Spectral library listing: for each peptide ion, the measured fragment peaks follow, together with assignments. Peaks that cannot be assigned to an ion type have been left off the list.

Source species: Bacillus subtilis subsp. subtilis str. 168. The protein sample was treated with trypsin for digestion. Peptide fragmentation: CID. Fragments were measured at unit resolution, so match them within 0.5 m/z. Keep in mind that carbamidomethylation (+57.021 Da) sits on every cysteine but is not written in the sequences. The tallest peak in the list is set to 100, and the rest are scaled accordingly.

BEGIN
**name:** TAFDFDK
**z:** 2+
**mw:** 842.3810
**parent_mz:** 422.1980
│ ProductMz │ I(rel) [%] │ Annotation │
│ 671.37 │ 100.0 │ y(5) │
│ 173.02 │ 16.9 │ b(2) │
│ 145.05 │ 12.7 │ a(2) │
│ 672.35 │ 9.0 │ y(5) isotope │
│ 413.16 │ 7.3 │ precursor-H2O++ │
│ 524.28 │ 7.2 │ y(4) │
│ 742.45 │ 3.3 │ y(6) │
│ 409.39 │ 2.6 │ y(3) │
│ 320.24 │ 1.6 │ b(3) │
│ 525.27 │ 1.1 │ y(4) isotope │
END
Probability: 99%

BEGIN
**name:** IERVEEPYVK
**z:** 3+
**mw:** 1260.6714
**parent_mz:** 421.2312
│ ProductMz │ I(rel) [%] │ Annotation │
│ 575.05 │ 100.0 │ y(9)++ │
│ 510.46 │ 33.1 │ y(8)++ │
│ 506.34 │ 29.4 │ y(4) │
│ 378.78 │ 20.1 │ b(6)++ │
│ 253.50 │ 11.2 │ y(4)++ │
│ 391.09 │ 11.1 │ y(3)-H2O │
│ 635.39 │ 7.7 │ y(5) │
│ 314.24 │ 7.6 │ b(5)++ │
│ 409.32 │ 7.1 │ y(3) │
│ 507.46 │ 6.2 │ y(4) isotope │
│ 756.50 │ 4.6 │ b(6) │
│ 627.40 │ 4.2 │ b(5) │
│ 243.10 │ 3.9 │ b(2) │
END
Probability: 99%

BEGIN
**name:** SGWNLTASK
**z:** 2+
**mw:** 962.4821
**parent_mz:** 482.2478
│ ProductMz │ I(rel) [%] │ Annotation │
│ 473.52 │ 100.0 │ precursor-H2O++ │
│ 410.33 │ 66.6 │ y(7)++ │
│ 633.40 │ 46.8 │ y(6) │
│ 406.24 │ 35.0 │ y(4) │
│ 519.31 │ 20.3 │ y(5) │
│ 331.19 │ 18.0 │ b(3) │
│ 819.46 │ 17.2 │ y(7) │
│ 634.39 │ 16.3 │ y(6) isotope │
│ 428.24 │ 13.5 │ b(4)-NH3 │
│ 159.05 │ 13.5 │ Imm-W │
│ 558.23 │ 11.8 │ b(5) │
│ 541.28 │ 11.6 │ b(5)-NH3 │
│ 388.26 │ 11.4 │ y(4)-H2O │
│ 445.18 │ 11.1 │ b(4) │
│ 305.15 │ 10.4 │ y(3) │
END
Probability: 99%